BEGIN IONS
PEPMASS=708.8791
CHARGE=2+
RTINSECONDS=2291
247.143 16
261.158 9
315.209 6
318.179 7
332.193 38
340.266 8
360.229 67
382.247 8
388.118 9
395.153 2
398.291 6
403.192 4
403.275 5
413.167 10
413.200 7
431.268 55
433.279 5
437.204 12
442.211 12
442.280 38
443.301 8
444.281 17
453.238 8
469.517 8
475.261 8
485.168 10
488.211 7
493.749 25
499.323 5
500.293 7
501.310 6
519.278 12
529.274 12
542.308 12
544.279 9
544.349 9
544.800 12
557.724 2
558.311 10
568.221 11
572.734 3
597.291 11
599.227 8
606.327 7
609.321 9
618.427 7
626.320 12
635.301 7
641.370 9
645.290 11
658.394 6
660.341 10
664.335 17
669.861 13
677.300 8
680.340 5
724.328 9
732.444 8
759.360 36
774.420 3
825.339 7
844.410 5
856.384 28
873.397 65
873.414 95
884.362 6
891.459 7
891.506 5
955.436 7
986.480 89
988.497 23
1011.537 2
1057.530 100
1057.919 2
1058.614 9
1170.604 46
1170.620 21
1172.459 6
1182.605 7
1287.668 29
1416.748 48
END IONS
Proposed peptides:
- VFLALNDSDPVAR (0.99)
Modified residues: none
Elemental formula: C63H101N17O20
Error: +2.0 ppm
Intensity explained: 54%
Backbone bonds with an ion: 6 of 12
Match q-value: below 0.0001
From protein: Aminopeptidase N (pepN, Q57EC3)
Residues: 563-575
Assignments: y_10 1057.530, y_8 873.414, y_9 986.480, b_3 360.229, b_4 431.268, p 1416.748, y_11 1170.604, y_4 442.280, y_7 759.360, y_8-NH3 856.384, y_9++ 493.749, b_2 247.143, y_10++ 529.274, y_8++ 437.204, y_6-H2O 626.320, internal-FL 261.158, b_5 544.349, b_6-NH3 641.370, b_6 658.394

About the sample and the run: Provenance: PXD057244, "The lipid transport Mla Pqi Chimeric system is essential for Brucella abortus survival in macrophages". Sample source (organism): Brucella abortus. Conditions of this sample: material: cell lysate; extract: Strep-tag affinity pull-down of MpcA (MagStrep XT beads). The protease here was trypsin. The experiment used timsTOF Pro as its mass spectrometer.